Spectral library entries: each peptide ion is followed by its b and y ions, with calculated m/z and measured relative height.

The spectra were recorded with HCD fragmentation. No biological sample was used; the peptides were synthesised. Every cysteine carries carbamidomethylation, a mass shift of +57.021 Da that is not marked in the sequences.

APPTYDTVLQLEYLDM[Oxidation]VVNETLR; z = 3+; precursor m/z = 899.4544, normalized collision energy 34
169.097,38.67 b2
175.119,65.09 y1
266.150,37.84 b3
288.203,27.66 y2
367.198,64.84 b4
389.251,37.67 y3
518.293,13.78 y4
632.336,78.12 y5
731.405,100.00 y6
926.480,32.76 y15^2+

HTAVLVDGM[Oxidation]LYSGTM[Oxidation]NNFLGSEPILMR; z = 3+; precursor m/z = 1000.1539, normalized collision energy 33
175.119,91.31 y1
239.114,12.04 b2
306.159,15.26 y2
409.219,11.04 b4
419.243,15.12 y3
522.303,22.80 b5
621.372,13.82 b6
629.380,32.84 y5
736.399,12.67 b7
845.455,16.80 y7
902.476,100.00 y8
1015.560,51.66 y9
1053.540,13.53 b10
1077.503,19.35 b20^2+
1276.672,22.41 y11
1390.715,16.20 y12
1782.851,13.81 y16

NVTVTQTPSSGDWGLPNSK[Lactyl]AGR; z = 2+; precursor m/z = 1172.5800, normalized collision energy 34
175.119,5.83 y1
214.119,24.18 b2
232.140,10.03 y2
303.178,8.63 y3
315.166,20.31 b3
414.235,5.07 b4
503.294,6.37 y4
590.326,5.92 y5
704.369,5.43 y6
744.389,7.15 b7
800.889,8.33 y15^2+
801.421,75.05 y7
914.505,3.74 y8
971.527,24.40 y9
1157.606,40.33 y10
1329.655,10.83 y12
1416.687,5.87 y13
1503.719,5.99 y14
1600.771,100.00 y15
1701.819,22.18 y16
1930.925,9.63 y18

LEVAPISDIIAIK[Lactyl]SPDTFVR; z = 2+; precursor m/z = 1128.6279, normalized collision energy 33
175.119,17.33 y1
243.134,96.04 b2
274.187,3.31 y2
342.202,47.29 b3
413.239,15.86 b4
421.256,5.83 y3
510.292,6.45 b5
522.303,50.59 y4
623.376,3.37 b6
637.330,3.63 y5
710.408,23.46 b7
734.383,36.08 y6
821.415,69.58 y7
825.435,6.68 b8
938.519,6.09 b9
1021.531,96.24 y8
1051.603,2.38 b10
1122.641,3.03 b11
1134.615,60.01 y9
1205.652,100.00 y10
1318.737,71.24 y11
1431.821,26.81 y12
1546.848,20.85 y13
1633.880,39.11 y14
1746.964,6.40 y15
1844.016,44.60 y16
1915.053,4.12 y17

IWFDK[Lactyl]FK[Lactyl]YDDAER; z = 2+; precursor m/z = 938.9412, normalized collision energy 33
175.119,30.18 y1
300.171,64.40 b2
304.162,6.47 y2
375.199,44.14 y3
447.239,5.22 b3
490.226,38.13 y4
562.266,3.39 b4
605.253,28.12 y5
658.312,3.10 y9^2+
762.382,3.21 b5
768.316,68.36 y6
789.360,0.95 y11^2+
909.451,2.21 b6
968.432,80.03 y7
1109.567,1.81 b7
1115.500,100.00 y8
1315.616,51.22 y9
1430.643,66.99 y10
1577.712,94.19 y11
1763.791,3.16 y12

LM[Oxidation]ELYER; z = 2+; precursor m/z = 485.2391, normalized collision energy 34
175.119,67.87 y1
261.127,12.16 b2
304.162,8.72 y2
390.169,9.40 b3
467.225,32.64 y3
580.309,35.47 y4
709.352,100.00 y5
856.387,21.30 y6

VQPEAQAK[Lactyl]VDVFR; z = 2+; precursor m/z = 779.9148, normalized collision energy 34
175.119,6.65 y1
228.134,20.54 b2
322.187,4.87 y2
421.256,17.21 y3
454.230,0.67 b4
525.267,0.79 b5
536.283,11.54 y4
553.304,1.27 y9^2+
635.351,13.85 y5
666.351,24.65 y11^2+
835.467,19.89 y6
906.504,34.20 y7
1034.563,18.48 y8
1105.600,42.38 y9
1234.643,13.60 y10
1331.695,100.00 y11